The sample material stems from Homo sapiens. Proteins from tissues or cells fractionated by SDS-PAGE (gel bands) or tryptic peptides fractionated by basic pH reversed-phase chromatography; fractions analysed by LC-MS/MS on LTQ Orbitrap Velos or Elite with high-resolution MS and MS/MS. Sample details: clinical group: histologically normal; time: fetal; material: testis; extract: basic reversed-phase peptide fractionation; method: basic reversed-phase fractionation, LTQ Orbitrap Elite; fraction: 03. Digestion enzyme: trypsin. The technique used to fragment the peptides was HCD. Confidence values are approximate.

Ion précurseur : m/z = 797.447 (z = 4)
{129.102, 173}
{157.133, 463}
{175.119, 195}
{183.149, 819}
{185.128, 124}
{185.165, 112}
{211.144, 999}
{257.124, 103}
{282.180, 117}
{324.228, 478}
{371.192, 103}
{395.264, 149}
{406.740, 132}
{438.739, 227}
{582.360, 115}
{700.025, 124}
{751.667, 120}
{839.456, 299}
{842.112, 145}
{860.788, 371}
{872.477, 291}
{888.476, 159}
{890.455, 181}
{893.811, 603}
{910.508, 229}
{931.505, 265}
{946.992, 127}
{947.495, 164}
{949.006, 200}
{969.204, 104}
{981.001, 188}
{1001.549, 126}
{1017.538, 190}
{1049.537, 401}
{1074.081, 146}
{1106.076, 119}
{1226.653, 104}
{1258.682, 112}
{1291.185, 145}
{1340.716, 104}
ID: ALPLIVGAQLIHADKLGEKVEDSTM[Oxidation]PIRR 90%
Molecular formula: C140H240N40O42S; Theoretical neutral mass: 3185.7595 Da; Matched intensity: 53%; Bond coverage: 11 of 28; Source protein: Heterochromatin protein 1-binding protein 3 (HP1BP3, Q5SSJ5); Location: 15-43; Protein's organism: Homo sapiens; Neutral mass: 3185.759 Da
Identified fragments: 157.13 is a2+; 175.12 is y1+; 185.13 is b2+; 257.12 is int GAQ; 282.18 is b3+; 324.23 is int LPL; 395.26 is b4+; 406.74 is y7-CH4SO++; 438.74 is y7++; 700.03 is y18+++; 860.79 is y23+++; 893.81 is y24+++; 931.51 is y25+++; 949.01 is y17-CH4SO++; 969.20 is y26+++; 981.00 is y17++; 1001.55 is y27+++; 1017.54 is y18-CH4SO++; 1049.54 is y18++; 1074.08 is y19-CH4SO++; 1106.08 is y19++; 1226.65 is y21++